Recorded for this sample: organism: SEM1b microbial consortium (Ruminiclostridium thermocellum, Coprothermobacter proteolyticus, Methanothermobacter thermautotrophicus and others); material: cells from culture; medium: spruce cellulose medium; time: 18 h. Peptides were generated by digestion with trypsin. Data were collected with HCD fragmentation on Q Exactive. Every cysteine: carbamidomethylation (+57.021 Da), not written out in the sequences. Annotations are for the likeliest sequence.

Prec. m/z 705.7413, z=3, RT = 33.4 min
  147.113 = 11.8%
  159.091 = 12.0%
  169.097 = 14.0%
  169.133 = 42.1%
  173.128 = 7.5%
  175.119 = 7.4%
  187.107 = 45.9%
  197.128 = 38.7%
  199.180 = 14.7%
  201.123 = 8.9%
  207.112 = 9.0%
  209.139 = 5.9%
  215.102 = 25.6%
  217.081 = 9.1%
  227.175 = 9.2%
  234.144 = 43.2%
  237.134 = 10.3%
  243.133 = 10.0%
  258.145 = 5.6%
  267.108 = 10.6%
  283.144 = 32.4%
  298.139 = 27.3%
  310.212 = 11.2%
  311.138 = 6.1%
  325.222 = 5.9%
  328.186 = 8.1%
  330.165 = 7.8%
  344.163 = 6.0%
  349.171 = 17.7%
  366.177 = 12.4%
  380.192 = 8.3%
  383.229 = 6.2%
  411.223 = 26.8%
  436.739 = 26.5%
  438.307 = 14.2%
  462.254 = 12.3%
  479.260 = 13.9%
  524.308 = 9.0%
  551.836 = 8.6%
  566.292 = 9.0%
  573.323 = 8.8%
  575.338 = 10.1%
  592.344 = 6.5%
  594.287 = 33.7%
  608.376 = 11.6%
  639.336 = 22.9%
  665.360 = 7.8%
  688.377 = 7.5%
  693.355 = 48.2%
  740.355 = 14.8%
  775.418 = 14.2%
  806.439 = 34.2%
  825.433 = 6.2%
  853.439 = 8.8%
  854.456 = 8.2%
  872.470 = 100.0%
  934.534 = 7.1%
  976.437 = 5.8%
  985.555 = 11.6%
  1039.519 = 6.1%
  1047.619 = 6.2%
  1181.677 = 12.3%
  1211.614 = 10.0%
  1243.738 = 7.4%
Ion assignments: 147.11: y1+ +K | 234.14: y2+ +S | 349.17: y3+ +D | 462.25: y4+ +L | 575.34: y5+ +L | 775.42: y7+ +AE | 872.47: y8+ +P | 436.74: y8++ | 985.56: y9+ +I | 1181.68: y11+ +PV | 215.10: b2+ +DV | 328.19: b3+ +I | 594.29: b5+ +EH | 693.36: b6+ +V | 806.44: b7+ +I | 934.53: b8+ +K | 1243.74: b11+ +PVI | 854.46: y8-H2O+ | 187.11: a2+ | 566.29: a5+ | 665.36: a6+ | 169.10: internal-PA | 169.13: internal-PV-CO | 197.13: internal-PV | 199.18: internal-LL-CO | 209.14: internal-HV-CO | 227.18: internal-LL | 237.13: internal-HV | 243.13: internal-IE | 267.11: internal-EH | 298.14: internal-PAE | 310.21: internal-PVI | 366.18: internal-EHV | 380.19: internal-IEH | 411.22: internal-IPAE | 438.31: internal-VIKP | 479.26: internal-VIEH | 524.31: internal-PAELL | 639.34: internal-PAELLD
Top hit: DVIEHVIKPVIPAELLDSK (firm)
Mods: none | Elemental formula: C97H163N23O29 | Theoretical neutral mass: 2114.1987 Da | Precursor mass error: +1.6 ppm | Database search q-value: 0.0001 | Taxon: Acetivibrio thermocellus | Neutral mass: 2114.202 Da | Order not shown by the fragments: D1-V2, E4-H5, P9-V10, A13-E14
Another precursor seems to contribute: KVPMAPPDEIWITDTTFR (3+, m/z 706.36): 175.12: y1+ | 325.22: b3+ | 740.36: y6+ | 853.44: y7+ | 1039.52: y8+